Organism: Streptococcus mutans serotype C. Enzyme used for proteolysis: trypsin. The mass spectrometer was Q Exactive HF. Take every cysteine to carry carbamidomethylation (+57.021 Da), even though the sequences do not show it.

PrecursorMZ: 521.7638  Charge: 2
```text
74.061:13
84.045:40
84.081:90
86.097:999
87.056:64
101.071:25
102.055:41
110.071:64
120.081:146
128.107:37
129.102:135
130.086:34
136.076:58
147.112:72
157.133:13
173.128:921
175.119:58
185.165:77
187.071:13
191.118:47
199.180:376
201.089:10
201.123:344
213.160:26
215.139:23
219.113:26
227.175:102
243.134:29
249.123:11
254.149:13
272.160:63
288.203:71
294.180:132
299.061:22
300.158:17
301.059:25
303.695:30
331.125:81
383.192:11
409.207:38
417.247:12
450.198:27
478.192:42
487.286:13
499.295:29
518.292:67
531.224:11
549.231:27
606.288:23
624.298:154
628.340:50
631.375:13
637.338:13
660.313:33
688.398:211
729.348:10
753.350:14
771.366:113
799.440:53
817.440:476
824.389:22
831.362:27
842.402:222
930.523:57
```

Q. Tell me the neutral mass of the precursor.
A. The value is 1041.513 Da, the product of (m/z − 1.00728) and 2.

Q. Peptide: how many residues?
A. Number of residues: 9.

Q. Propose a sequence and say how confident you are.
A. {"SLAFTNDFK": "99%"}

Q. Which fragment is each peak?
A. imm(T) (74.061) | imm(K-NH3) (84.081) | imm(L/I) (86.097) | imm(N) (87.056) | imm(F) (120.081) | y1-H2O (129.102) | y1-NH3 (130.086) | y1 (147.112) | a2 (173.128) | AF-CO internal (191.118) | b2 (201.123) | AF internal (219.113) | FT internal (249.123) | b3-H2O (254.149) | b3 (272.160) | y2 (294.180) | TND internal (331.125) | y3 (409.207) | FTND internal (478.192) | y5-H2O (606.288) | y5 (624.298) | y6-H2O (753.350) | y6 (771.366) | y7-H2O (824.389) | y7 (842.402)
Probable second peptide in the scan: IIEGITELR, charge 2, m/z 522.31; its peaks: y1 (175.119) | b2 (227.175) | y2 (288.203) | y3 (417.247) | y4 (518.292) | y5 (631.375) | y6 (688.398) | y7 (817.440) | y8 (930.523)